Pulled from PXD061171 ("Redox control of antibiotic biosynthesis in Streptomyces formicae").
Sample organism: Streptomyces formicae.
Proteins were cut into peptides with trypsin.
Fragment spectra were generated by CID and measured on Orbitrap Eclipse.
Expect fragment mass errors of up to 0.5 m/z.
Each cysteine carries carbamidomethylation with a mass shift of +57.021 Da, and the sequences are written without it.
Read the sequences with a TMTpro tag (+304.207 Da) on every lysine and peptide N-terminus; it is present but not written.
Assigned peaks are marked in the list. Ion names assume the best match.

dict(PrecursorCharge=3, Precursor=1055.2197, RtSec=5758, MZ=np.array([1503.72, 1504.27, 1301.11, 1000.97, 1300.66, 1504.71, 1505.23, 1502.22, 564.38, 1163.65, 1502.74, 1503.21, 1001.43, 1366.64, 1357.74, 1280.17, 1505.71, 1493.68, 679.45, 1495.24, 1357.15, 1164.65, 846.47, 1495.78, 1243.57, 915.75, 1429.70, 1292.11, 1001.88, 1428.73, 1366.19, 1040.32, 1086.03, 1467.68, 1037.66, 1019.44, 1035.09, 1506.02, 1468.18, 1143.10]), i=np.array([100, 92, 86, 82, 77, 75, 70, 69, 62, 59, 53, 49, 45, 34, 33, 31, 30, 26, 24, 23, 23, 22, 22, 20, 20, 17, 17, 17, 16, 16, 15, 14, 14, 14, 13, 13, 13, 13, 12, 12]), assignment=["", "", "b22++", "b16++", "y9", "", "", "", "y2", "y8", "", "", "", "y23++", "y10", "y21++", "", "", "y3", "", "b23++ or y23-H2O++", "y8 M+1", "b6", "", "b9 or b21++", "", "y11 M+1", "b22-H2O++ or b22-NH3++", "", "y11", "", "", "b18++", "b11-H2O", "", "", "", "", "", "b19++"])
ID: QTAGAISYFELSYAGDGINTVDLK with a sodium ion in place of a proton (+21.982 Da) (unlocalised), probability 40%
Precursor neutral mass: 3162.637 Da